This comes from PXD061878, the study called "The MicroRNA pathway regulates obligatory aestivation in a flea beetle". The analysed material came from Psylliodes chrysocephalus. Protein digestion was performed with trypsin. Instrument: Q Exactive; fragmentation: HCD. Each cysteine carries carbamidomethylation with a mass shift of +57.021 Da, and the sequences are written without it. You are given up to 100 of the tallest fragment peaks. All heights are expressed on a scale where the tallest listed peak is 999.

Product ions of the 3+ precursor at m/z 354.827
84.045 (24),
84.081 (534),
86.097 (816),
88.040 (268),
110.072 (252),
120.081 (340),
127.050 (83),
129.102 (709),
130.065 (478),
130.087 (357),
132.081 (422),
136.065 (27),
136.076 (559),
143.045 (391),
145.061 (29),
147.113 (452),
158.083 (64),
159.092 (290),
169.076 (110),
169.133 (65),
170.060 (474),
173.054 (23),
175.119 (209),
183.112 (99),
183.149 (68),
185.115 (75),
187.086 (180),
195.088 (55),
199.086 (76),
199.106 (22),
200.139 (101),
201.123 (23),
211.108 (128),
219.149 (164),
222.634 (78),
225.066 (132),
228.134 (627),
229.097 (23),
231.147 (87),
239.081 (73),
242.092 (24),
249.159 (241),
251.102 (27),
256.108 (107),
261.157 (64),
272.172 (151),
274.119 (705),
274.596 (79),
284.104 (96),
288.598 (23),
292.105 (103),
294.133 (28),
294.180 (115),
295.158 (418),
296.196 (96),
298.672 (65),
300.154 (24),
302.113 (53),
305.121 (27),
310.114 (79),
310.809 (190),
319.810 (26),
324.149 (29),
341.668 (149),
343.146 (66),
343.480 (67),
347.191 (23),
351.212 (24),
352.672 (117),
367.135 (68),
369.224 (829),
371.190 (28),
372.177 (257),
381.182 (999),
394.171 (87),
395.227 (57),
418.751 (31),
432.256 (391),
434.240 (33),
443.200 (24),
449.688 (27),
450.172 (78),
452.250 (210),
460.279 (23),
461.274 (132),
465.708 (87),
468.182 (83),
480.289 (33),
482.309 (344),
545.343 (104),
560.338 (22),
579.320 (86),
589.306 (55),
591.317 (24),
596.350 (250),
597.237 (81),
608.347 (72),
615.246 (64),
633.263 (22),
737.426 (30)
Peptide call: DWGDHGTFK
Estimated probability: 0.99
Mods: none
Formula: C48H63N13O15
Source protein: Peptidase C1A papain C-terminal domain-containing protein (PSYICH_LOCUS7939, A0A9P0G9G2)
Location: 306-314
Organism: Psylliodes chrysocephalus
Precursor neutral mass: 1061.459 Da
Order not shown by the fragments: D1-W2
Fragment matches: 147.113 -> y1; 294.180 -> y2; 395.227 -> y3; 452.250 -> y4; 589.306 -> y5; 295.158 -> y5++; 352.672 -> y6++; 381.182 -> y7++; 302.113 -> b2; 129.102 -> y1-H2O; 130.087 -> y1-NH3; 434.240 -> y4-H2O; 372.177 -> y7-H2O++; 465.708 -> y8-NH3++; 284.104 -> b2-H2O; 88.040 -> a1; 274.119 -> a2; 310.114 -> int GDH; 367.135 -> int GDHG; 84.081 -> imm(K-NH3); 110.072 -> imm(H); 120.081 -> imm(F); 159.092 -> imm(W)